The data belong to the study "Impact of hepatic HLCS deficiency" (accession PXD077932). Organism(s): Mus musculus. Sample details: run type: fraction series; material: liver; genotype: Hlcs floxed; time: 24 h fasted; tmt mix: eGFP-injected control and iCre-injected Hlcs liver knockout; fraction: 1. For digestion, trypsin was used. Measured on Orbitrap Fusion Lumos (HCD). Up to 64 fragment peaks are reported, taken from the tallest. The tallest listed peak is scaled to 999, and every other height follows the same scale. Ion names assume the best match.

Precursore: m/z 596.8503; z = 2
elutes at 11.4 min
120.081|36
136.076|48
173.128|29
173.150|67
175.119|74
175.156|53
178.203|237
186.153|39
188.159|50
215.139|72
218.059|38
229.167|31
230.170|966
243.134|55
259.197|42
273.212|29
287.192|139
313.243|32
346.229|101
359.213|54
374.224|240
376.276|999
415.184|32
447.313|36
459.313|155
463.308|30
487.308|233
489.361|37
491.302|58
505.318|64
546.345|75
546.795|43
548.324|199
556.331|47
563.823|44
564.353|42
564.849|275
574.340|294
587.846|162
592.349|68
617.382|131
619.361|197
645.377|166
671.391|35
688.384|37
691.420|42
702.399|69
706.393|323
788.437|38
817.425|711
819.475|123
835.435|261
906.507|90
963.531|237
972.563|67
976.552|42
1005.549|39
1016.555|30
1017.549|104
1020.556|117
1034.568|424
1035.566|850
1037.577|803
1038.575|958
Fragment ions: 230.170: whole tag, 259.197: a1, 287.192: b1, 346.229: a2, 374.224: b2, 376.276: y1, 459.313: a3, 487.308: b3, 491.302: y2, 546.345: a4, 548.324: y3, 556.331: b4-H2O, 574.340: b4, 587.846: parent-H2O++, 617.382: a5, 619.361: y4, 645.377: b5, 688.384: y5-H2O, 702.399: b6, 706.393: y5, 817.425: b7, 819.475: y6, 906.507: y7
Top candidate: (tmt)-GSLSAGDK(tmt), probability 99%
Mods: a TMT 6/10/11-plex tag on the N-terminus and a TMT 6/10/11-plex tag on K8
Elemental formula: C45[13C]8H91N11[15N]2O17
Calculated mass: 1191.6865 Da
Cleavages seen: 7 of 7
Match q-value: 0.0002
Observed mass: 1191.686 Da
Order not shown by the fragments: none